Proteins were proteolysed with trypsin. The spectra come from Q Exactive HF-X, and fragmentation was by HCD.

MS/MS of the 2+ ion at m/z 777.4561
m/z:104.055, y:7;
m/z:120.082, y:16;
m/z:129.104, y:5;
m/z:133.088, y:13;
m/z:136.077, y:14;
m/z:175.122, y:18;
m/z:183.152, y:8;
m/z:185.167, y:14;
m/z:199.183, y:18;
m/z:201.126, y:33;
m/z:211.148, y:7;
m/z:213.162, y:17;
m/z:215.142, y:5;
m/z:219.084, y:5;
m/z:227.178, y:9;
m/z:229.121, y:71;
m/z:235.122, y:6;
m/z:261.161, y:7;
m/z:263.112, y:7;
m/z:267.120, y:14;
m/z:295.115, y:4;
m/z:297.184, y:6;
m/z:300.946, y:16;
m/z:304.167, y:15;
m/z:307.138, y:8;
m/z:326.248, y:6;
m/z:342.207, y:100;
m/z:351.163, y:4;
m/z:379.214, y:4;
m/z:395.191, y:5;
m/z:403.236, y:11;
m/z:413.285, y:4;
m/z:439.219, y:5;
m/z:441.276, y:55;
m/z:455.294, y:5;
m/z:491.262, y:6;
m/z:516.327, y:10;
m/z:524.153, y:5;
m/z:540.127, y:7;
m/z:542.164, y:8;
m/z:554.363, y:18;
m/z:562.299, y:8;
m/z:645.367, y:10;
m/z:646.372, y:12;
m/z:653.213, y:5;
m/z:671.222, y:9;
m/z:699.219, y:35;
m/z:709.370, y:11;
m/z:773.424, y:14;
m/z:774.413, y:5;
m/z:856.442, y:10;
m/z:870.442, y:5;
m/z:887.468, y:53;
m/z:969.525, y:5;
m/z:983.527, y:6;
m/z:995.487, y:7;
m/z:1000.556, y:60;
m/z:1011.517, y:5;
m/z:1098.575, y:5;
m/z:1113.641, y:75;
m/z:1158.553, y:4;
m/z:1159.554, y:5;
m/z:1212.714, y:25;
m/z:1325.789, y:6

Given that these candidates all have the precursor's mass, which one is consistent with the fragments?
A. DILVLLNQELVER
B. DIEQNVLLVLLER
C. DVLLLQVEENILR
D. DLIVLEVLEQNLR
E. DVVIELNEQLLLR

A, namely DILVLLNQELVER. Looking at matched b and y ions, we get 14 for A, 4 for B, 6 for C, 9 for D and 1 for E.

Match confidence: 99%
What each peak is: 175.12 y1, 185.17 int. LV-28, 199.18 int. IL-28, 201.13 a2, 213.16 int. LV, 227.18 int. IL, 229.12 b2, 304.17 y2, 326.25 int. ILV, 342.21 b3, 403.24 y3, 413.29 a4, 441.28 b4, 554.36 b5, 645.37 y5, 773.42 y6, 870.44 y7-17, 887.47 y7, 983.53 y8-17, 1000.56 y8, 1113.64 y9, 1212.71 y10, 1325.79 y11
Likely interfering peptide: QHLPGLPPDYLELFFATTNR [z=3] - 379.21 b3, 491.26 y4, 562.30 y5, 646.37 b6, 709.37 y6, 856.44 y7, 969.53 y8, 1098.58 y9